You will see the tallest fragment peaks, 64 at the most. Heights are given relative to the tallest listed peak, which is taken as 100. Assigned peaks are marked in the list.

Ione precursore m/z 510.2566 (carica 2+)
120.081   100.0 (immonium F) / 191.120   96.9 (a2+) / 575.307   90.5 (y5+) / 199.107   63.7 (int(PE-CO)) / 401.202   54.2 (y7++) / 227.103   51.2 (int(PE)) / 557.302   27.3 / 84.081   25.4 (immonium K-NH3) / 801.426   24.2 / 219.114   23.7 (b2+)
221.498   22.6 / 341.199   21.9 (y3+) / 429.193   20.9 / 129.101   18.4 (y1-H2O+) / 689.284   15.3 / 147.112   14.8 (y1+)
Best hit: FAPEPHGHK (98%)
Precursor error: +0.2 ppm
Intensity explained: 84%
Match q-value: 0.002
Protein's organism: Streptococcus pneumoniae
Measured neutral mass: 1018.499 Da

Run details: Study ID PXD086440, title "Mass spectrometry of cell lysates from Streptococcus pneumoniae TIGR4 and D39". Species listed for the study: Streptococcus pneumoniae TIGR4 and Streptococcus pneumoniae D39. enzyme=trypsin. Instrument = Q Exactive HF.